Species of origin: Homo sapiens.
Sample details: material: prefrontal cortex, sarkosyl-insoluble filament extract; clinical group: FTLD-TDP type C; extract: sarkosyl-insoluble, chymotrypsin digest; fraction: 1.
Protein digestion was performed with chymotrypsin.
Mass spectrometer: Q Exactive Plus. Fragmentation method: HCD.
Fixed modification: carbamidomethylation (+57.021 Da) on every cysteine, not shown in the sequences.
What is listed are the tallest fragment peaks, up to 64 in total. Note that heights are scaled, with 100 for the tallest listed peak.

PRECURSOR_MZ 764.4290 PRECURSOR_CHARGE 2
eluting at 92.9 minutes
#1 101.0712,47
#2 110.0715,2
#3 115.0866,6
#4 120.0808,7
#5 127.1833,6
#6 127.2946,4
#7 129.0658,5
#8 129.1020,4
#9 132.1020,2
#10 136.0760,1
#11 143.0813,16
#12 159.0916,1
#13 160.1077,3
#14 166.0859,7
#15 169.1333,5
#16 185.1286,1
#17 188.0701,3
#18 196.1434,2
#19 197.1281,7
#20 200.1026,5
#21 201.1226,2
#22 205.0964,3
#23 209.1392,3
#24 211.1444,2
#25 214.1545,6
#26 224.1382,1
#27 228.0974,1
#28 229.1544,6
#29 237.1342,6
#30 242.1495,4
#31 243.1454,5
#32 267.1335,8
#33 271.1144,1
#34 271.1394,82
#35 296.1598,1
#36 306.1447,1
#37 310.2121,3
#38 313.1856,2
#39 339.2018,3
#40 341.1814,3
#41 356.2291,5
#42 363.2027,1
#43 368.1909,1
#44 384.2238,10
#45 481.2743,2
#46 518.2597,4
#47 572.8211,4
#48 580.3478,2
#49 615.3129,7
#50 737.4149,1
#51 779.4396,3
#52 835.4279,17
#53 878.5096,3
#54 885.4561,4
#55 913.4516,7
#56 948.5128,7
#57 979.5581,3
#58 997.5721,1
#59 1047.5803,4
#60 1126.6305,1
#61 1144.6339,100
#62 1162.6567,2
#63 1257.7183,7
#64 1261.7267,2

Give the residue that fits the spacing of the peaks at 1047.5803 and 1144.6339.
Gap: 97.0536 | Match: proline (P) | Residue mass: 97.0528

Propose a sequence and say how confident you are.
#1 AAQLPVLPRSEVTF - confident

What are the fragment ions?
1144.6339 -> y10, 271.1394 -> b3, 101.0712 -> immonium Q, 835.4279 -> y7, 143.0813 -> b2, 384.2238 -> b4, 267.1335 -> y2, 948.5128 -> y8, 1257.7183 -> y11, 120.0808 -> immonium F, 197.1281 -> internal-PV, 166.0859 -> y1, 214.1545 -> internal-QL-CO, 115.0866 -> a2, 200.1026 -> internal-AQ, 356.2291 -> a4, 243.1454 -> a3, 169.1333 -> internal-PV-CO, 1047.5803 -> y9, 242.1495 -> internal-QL, 572.8211 -> y10^2+, 310.2121 -> internal-LPV, 339.2018 -> internal-QLP, 313.1856 -> internal-AQL, 1162.6567 -> b11, 1261.7267 -> b12, 580.3478 -> b6, 201.1226 -> internal-VT, 481.2743 -> b5, 211.1444 -> internal-LP, 1126.6305 -> y10-H2O

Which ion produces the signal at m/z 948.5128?
m/z 948.5128 = y8; the last 8 residues (LPRSEVTF), charge 1+.